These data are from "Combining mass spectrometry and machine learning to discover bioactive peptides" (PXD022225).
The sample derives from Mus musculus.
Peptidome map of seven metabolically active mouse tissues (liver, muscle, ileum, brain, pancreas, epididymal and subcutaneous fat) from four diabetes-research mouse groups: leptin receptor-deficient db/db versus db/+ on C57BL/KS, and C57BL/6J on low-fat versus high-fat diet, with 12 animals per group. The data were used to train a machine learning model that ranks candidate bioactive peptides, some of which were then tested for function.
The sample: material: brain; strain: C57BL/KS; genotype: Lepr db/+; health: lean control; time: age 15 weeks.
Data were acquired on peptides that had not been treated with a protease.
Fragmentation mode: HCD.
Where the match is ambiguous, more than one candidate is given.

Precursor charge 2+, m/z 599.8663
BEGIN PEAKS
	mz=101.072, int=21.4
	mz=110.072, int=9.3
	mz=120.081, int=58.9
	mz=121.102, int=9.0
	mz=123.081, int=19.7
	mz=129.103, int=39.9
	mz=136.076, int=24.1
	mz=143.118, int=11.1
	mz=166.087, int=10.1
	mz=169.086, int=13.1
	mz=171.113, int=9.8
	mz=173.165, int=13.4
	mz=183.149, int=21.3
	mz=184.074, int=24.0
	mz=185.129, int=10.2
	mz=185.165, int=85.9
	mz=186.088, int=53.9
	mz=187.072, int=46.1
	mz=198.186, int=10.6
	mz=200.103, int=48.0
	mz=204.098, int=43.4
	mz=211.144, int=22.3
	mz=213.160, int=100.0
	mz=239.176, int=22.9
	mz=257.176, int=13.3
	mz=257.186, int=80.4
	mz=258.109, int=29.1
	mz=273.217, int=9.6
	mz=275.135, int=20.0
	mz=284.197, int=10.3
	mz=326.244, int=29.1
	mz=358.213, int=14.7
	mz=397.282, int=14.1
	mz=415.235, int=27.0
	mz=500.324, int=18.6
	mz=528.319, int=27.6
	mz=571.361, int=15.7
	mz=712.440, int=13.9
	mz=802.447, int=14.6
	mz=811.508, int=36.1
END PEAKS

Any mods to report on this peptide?
Nope.

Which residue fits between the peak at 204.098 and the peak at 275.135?
The spacing comes out at 71.037. That corresponds to alanine (A), residue mass 71.037.

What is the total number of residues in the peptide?
12 residues.

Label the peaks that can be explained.
204.098: y2 +QG | 275.135: y3 +A | 802.447: y8 | 213.160: b2 +LV | 326.244: b3 +I | 397.282: b4 +A | 811.508: b8 | 186.088: y2-H2O | 187.072: y2-NH3 | 258.109: y3-NH3 | 185.165: a2 | 143.118: int(GI-CO) | 171.113: int(GI) | 183.149: int(PL-CO) | 185.129: int(IA) | 200.103: int(AQ) | 211.144: int(PL) | 284.197: int(VIA) | 358.213: int(PLF) | 415.235: int(PLFG) | 528.319: int(PLFGI) | 101.072: immonium Q | 120.081: immonium F

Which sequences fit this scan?
LVIAPLFGIAQG
Probability: 99%
Other contenders: none

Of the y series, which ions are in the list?
y2, y3 and y8.

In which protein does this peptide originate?
Mitochondrial glutamate carrier 2 (Slc25a18, Q9DB41), residues 294 to 305.